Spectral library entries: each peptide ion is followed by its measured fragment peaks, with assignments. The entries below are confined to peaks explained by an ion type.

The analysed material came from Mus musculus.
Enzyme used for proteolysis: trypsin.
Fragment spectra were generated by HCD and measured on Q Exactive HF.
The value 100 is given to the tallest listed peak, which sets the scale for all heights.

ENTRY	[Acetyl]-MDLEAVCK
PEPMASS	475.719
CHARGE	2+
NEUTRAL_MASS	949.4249
         m/z  abundance %          Ion
     146.063          100           a1
     104.053           80        Imm-M
     777.380           68           y7
     174.058           57           b1
     549.269           45           y5
     250.122           43           y2
     147.112           39           y1
     129.102           38        y1-18
     429.198           35 internal DLEA
     420.227           32           y4
     358.160           26 internal DLE
     349.190           26           y3
     662.351           25           y6
     130.086           16        y1-17
     314.170           15 internal LEA
     289.085           14           b2
     232.111            9        y2-18
Confidence: firm, 99%

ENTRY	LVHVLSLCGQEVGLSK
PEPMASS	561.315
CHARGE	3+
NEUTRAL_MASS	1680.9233
         m/z  abundance %          Ion
     632.361          100           y6
     404.251           91           y4
     234.145           83           y2
     503.319           70           y5
     350.219           69           b3
     449.288           65           b4
     649.404           63           b6
     147.113           57           y1
     817.443           57           y8
     631.393           54        b6-18
     129.102           53        y1-18
     110.072           39        Imm-H
     186.087           34  internal GQ
     920.453           31           y9
     130.086           27        y1-17
     237.134           24  internal VH
     161.038           24  internal CG
     201.123           24  internal LS
     101.071           22        Imm-Q
     614.354           21        y6-18
     185.165           20           a2
     371.707           19     y7-18^2+
     743.388           19        y7-17
     102.055           19        Imm-E
     865.490           18           b8
Confidence: firm, 99%